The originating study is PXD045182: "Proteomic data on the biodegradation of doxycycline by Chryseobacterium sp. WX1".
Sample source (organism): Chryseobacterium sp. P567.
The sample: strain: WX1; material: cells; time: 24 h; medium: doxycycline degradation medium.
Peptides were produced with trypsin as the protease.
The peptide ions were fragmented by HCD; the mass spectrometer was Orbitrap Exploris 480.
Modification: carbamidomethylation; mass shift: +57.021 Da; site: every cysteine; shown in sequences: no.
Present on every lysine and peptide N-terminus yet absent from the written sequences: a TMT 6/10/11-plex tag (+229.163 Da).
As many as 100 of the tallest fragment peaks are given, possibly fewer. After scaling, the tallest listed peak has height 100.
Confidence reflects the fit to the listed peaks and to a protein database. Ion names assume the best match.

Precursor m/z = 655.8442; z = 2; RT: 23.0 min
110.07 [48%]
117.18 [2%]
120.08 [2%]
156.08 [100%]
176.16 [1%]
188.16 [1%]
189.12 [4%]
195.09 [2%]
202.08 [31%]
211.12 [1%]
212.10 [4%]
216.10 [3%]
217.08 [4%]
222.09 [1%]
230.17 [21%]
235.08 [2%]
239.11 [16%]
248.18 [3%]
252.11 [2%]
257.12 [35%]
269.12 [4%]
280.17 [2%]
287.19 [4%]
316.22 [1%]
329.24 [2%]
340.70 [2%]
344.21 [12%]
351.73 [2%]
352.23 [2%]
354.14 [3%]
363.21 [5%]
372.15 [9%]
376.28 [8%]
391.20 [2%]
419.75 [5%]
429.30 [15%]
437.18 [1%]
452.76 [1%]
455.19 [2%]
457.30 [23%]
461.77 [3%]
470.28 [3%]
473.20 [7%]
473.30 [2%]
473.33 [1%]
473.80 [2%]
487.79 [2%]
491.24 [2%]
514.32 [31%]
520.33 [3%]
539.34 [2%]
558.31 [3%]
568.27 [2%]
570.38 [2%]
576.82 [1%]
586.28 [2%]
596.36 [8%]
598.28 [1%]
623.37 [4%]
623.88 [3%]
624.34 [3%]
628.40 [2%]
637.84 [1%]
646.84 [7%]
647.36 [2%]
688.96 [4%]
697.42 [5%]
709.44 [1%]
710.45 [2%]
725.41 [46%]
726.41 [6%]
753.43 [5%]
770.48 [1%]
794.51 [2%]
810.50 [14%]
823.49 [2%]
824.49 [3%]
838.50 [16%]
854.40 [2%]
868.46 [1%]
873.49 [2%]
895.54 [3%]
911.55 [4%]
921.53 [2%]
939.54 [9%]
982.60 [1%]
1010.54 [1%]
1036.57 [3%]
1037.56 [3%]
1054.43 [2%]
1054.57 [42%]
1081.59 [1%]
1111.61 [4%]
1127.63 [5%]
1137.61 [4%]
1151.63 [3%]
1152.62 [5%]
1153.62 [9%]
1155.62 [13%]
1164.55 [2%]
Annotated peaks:
mz,ion
156.08,y1
257.12,y2
372.15,y3
473.20,y4
586.28,y5
854.40,y8
287.19,b1
344.21,b2
457.30,b3
514.32,b4
725.41,b6
838.50,b7
939.54,b8
1054.57,b9
1155.62,b10
239.11,y2-H2O
354.14,y3-H2O
455.19,y4-H2O
568.27,y5-H2O
921.53,b8-H2O
1036.57,b9-H2O
1137.61,b10-H2O
316.22,a2
429.30,a3
697.42,a6
810.50,a7
911.55,a8
1127.63,a10
646.84,precursor-H2O 2+
212.10,int(PN)
217.08,int(TD)
269.12,int(GPN)
110.07,H immonium
230.17,whole tag
Call: GGIGPNLTDTH
Probability correct: 90%
Formula: C53[13C]4H92N15[15N]O19; Calculated mass: 1309.6829 Da; Intensity explained: 72%; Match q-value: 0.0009; Termini: one end was not made by the enzyme; Order not fixed by the main ion series: P5-N6